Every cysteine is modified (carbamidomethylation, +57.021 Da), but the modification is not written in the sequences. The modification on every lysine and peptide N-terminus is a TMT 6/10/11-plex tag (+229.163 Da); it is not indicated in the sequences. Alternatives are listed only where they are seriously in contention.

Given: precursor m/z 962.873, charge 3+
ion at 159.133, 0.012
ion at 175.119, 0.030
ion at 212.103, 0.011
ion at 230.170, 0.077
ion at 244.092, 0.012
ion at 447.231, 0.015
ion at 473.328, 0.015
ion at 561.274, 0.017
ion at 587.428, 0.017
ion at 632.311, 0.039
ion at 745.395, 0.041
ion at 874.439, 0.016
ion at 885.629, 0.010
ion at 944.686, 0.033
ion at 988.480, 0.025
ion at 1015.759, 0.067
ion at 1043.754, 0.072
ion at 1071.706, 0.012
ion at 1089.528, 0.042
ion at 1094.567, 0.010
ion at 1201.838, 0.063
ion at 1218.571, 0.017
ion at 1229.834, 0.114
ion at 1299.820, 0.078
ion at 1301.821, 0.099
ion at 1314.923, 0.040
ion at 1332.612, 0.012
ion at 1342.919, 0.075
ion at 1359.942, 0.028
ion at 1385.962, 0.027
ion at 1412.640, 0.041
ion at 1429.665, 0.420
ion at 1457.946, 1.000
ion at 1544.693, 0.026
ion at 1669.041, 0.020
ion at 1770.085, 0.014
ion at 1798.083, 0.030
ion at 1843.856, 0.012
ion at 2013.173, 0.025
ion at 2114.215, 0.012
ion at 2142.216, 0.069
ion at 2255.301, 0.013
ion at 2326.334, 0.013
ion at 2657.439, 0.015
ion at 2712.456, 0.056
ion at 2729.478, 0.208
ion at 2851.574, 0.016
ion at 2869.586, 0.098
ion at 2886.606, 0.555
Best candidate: KKVWLDPNETNEIANANSR
Probability correct: 0.99
Modifications: only the fixed ones
Calculated monoisotopic mass: 2885.5968 Da
Matched intensity: 82%
Backbone bonds with an ion: 16 of 18
Protein: Large ribosomal subunit protein eL19 (RPL19, P84098)
Position in protein: 20-38
Neutral mass: 2885.597 Da
Order taken from the database: A16-S18
Peak assignments:
- 175.12: y1
- 447.23: y4
- 561.27: y5
- 632.31: y6
- 745.40: y7
- 874.44: y8
- 988.48: y9
- 1089.53: y10
- 1218.57: y11
- 1332.61: y12
- 1429.67: y13
- 1544.69: y14
- 1843.86: y16
- 587.43: b1
- 944.69: b2
- 1043.75: b3
- 1229.83: b4
- 1342.92: b5
- 1457.95: b6
- 1669.04: b8
- 1798.08: b9
- 2013.17: b11
- 2142.22: b12
- 2255.30: b13
- 2326.33: b14
- 1412.64: y13-NH3
- 1015.76: a3
- 1201.84: a4
- 1314.92: a5
- 1770.09: a9
- 2114.22: a12
- 2886.61: prec
- 212.10: internal PN
- 244.09: internal NE
- 230.17: cleaved tag

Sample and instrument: The sample under study is from Homo sapiens. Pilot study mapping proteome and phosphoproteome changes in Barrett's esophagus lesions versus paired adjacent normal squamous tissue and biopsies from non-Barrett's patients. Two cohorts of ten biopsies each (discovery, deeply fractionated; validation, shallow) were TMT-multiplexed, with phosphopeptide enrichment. Cleaved with trypsin. Instrument | Q Exactive HF-X. Multiply charged fragments may be listed at their singly charged m/z, since the data were charge-deconvoluted.